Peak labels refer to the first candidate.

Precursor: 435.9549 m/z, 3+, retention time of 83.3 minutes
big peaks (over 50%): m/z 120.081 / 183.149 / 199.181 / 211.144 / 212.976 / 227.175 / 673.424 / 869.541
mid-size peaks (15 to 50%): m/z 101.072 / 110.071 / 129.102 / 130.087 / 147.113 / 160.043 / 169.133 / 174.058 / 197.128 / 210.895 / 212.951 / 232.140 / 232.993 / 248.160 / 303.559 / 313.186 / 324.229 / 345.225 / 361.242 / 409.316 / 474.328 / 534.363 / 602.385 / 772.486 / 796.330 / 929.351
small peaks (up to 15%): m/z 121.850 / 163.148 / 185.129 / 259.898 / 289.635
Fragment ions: y1 at 147.113 | y2 at 248.160 | y3 at 361.242 | y4 at 474.328 | y5 at 602.385 | y6 at 673.424 | y7 at 772.486 | y8 at 869.541 | b2 at 227.175 | b3 at 324.229 | b5 at 534.363 | y1-H2O at 129.102 | y1-NH3 at 130.087 | a2 at 199.181 | internal PV-CO at 169.133 | internal LP-CO at 183.149 | internal PV at 197.128 | internal LP at 211.144 | internal AQL at 313.186 | imm(Q) at 101.072
Possible sequences:
  ILPLPVAQLLTK 99%
Modifications: none
Precursor mass error: -0.2 ppm
Protein match: All-trans-retinol 13,14-reductase (RETSAT, E1BDK9)
Protein's organism: Bos taurus
Observed mass: 1304.843 Da

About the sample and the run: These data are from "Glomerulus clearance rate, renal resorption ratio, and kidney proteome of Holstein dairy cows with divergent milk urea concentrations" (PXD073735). Species of origin: Bos taurus. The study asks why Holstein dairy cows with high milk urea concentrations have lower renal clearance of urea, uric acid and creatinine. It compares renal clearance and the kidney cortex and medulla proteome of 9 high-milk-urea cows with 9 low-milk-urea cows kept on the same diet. Recorded for this sample: strain: German Holstein; material: kidney cortex and medulla; medium: total mixed ration, 15% crude protein. Peptides were produced with trypsin as the protease. Note that the instrument was Q Exactive HF.